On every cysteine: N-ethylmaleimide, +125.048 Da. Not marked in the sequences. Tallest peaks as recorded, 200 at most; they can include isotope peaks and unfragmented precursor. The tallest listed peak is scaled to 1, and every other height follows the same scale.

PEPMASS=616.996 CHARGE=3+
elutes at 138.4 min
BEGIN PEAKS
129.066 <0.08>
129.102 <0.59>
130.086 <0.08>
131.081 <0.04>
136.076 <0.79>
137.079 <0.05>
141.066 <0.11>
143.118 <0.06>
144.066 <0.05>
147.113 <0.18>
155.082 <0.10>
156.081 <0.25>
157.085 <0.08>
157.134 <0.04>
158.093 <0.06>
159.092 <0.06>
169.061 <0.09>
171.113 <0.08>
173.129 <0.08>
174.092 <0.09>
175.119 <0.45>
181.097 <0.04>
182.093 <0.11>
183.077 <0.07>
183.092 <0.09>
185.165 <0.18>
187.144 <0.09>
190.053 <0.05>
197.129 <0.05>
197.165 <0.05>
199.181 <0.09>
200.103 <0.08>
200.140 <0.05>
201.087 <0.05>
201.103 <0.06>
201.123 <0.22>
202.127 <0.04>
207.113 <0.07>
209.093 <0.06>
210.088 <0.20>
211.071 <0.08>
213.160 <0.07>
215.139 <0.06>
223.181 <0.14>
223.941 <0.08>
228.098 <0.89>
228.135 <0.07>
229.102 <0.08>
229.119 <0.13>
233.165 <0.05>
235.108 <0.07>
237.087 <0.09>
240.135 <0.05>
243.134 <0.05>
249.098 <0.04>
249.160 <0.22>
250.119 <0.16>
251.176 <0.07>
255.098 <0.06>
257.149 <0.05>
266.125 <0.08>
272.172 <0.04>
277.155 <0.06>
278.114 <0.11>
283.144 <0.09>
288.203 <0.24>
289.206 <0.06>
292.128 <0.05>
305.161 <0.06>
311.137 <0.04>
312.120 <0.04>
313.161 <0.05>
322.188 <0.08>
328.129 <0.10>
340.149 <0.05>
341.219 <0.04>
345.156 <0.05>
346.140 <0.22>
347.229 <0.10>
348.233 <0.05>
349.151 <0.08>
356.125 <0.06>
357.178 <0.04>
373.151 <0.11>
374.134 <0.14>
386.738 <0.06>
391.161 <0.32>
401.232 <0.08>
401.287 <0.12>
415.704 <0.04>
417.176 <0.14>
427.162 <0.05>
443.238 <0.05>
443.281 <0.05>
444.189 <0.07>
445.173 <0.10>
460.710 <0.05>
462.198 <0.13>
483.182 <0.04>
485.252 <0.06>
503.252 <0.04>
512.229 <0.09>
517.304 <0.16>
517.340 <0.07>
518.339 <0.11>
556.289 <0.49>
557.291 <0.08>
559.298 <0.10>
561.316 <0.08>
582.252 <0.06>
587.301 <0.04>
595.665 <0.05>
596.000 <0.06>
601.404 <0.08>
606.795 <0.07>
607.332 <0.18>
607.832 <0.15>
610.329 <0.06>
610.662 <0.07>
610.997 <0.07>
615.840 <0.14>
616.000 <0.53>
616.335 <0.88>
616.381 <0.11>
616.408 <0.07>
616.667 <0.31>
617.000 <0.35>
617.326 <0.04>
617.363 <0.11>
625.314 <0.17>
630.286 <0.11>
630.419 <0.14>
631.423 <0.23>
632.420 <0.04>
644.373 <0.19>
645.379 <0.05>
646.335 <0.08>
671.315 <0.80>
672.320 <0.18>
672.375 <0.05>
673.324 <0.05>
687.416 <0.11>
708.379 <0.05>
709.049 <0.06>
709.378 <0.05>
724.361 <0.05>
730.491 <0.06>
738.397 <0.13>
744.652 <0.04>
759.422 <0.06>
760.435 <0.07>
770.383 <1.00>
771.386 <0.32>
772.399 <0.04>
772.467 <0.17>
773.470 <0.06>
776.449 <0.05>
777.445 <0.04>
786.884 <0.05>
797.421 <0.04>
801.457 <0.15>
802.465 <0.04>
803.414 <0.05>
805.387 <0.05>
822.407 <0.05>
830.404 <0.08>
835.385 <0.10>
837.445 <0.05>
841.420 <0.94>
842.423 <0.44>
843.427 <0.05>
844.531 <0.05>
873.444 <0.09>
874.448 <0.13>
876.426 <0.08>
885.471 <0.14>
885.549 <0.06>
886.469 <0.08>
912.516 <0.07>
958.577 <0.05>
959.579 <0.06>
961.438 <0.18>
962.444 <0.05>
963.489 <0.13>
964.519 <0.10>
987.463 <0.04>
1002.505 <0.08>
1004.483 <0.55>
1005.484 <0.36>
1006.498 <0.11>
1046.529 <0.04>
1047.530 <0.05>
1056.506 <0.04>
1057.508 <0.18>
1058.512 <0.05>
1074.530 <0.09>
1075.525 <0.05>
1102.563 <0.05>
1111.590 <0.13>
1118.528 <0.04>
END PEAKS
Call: HQVM(+15.99)LLFYNAVVKDR - 99%
Explained intensity: 14%
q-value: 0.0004
Source protein: Shattered (shtd, Q9VXV3)
Order taken from the database: H1-Q2, V3-M4, A10-V11, V12-D14
Assignments: 136.076 = imm Y; 137.079 = imm Y M+1; 158.093 = y1-NH3; 175.119 = y1; 249.098 = b2-NH3; 266.125 = b2; 313.161 = b5(2+); 401.232 = y7(2+); 443.238 = b7(2+); 512.229 = b4; 517.304 = y4; 561.316 = b5-CH4SO; 595.665 = prec-CH4SO(3+); 596.000 = prec-CH4SO(3+) M+1; 617.000 = prec(3+); 625.314 = b5; 687.416 = y6; 738.397 = b6; 801.457 = y7; 802.465 = y7 M+1; 885.471 = b7; 886.469 = b7 M+1; 964.519 = y8; 1111.590 = y9

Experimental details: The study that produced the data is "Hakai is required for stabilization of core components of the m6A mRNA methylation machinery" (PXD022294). The sample analysed here came from Drosophila melanogaster. Conditions of this sample: strain: S2R+; material: cells; genotype: control knockdown (lacZ dsRNA). The sample was digested using trypsin. The instrument was Q Exactive Plus, and the fragmentation method was HCD.